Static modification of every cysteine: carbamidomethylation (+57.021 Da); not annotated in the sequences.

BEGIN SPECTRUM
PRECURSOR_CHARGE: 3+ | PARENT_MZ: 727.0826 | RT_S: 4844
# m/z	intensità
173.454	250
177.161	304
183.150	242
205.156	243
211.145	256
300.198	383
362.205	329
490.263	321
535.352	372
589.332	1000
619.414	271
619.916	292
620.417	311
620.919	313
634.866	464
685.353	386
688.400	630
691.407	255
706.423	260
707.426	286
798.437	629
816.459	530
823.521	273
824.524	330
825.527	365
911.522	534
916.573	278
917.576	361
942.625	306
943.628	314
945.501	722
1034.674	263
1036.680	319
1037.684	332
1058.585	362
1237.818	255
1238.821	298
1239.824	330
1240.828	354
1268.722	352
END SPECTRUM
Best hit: ISNIQEILPVLEQIVQSGAK
Probability: 90%
Also possible: n/a
Modifications: none | Matched intensity: 29% | Cleavages seen: 6 of 19 | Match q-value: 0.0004 | Neutral mass: 2178.226 Da
Fragment ions:
| m/z | ion |
|---|---|
| 589.332 | y6 |
| 798.437 | b7 |
| 911.522 | b8 |
| 634.866 | y12++ |
| 685.353 | b6 |
| 1268.722 | y12 |
| 362.205 | y4 |
| 490.263 | y5 |
| 691.407 | y13++ |

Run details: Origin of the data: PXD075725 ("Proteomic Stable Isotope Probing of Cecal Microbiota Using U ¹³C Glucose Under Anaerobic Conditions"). Sample details: organism: mouse cecal microbiota; treatment: 100% U-13C glucose labelling; medium: deoxygenated M9 medium with 0.3 g/L sodium thioglycolate; setting: anaerobic incubation. The protein sample was treated with trypsin for digestion. The spectra come from Orbitrap Fusion Lumos, and fragmentation was by HCD.